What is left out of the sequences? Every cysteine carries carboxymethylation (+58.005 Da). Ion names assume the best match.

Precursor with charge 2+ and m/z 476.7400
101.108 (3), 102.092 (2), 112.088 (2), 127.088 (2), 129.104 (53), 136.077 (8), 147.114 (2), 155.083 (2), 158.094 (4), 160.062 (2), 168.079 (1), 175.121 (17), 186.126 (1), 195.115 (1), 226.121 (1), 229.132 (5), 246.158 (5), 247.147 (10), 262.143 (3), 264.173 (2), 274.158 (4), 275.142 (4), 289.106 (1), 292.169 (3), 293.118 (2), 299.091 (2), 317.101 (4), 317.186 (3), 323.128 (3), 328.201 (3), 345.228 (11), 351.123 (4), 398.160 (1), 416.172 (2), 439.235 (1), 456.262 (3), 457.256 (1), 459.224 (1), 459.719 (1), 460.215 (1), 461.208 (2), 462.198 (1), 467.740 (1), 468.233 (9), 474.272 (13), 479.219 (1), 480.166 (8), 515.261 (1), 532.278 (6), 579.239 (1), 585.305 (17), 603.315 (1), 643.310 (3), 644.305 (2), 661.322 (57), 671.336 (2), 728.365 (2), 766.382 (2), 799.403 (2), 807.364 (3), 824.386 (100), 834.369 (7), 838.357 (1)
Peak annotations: no assignments
What it could be: not identified
Precursor neutral mass: 951.465 Da

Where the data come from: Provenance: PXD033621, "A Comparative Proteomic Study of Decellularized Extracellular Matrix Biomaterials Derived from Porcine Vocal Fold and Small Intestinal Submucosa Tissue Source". Source species: Sus scrofa. Experimental condition: material: small intestinal submucosa; treatment: decellularized (commercial). Digestion of the proteins employed trypsin. The data come from Orbitrap Fusion.